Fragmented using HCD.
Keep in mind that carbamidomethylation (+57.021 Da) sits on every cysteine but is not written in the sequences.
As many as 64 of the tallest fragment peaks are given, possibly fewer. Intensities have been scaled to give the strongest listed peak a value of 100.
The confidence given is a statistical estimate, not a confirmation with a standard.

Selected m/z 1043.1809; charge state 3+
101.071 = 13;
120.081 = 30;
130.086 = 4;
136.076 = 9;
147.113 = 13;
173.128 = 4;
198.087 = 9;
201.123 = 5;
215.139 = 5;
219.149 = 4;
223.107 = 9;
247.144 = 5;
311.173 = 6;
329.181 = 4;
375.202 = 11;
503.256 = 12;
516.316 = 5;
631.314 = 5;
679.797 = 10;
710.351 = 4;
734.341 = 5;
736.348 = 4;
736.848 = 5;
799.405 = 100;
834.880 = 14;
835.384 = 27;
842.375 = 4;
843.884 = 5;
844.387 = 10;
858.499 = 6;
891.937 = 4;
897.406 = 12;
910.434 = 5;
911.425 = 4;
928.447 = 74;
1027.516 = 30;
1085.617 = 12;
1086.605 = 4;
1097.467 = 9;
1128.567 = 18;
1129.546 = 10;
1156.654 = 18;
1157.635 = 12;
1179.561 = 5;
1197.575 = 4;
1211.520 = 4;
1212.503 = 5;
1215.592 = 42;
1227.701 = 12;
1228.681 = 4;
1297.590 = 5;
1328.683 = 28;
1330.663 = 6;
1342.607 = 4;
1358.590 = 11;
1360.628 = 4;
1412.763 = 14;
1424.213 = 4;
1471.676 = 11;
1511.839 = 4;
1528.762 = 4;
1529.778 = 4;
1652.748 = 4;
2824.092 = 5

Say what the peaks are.
503.256 y4; 631.314 y5; 799.405 y7; 928.447 y8; 1027.516 y9; 1128.567 y10; 1215.592 y11; 1328.683 y12; 247.144 b2; 375.202 b3; 734.341 b7; 897.406 b8; 1211.520 b11; 1358.590 b12; 1471.676 b13; 910.434 y8-H2O; 911.425 y8-NH3; 1197.575 y11-H2O; 219.149 a2; 173.128 SI-CO internal; 201.123 SI internal; 311.173 IQS-H2O internal; 329.181 IQS internal; 101.071 imm. Q; 120.081 imm. F; 136.076 imm. Y

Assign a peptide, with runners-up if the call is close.
VFQSSANYAENFIQSIISTVEPAQRQEA
How sure: 99%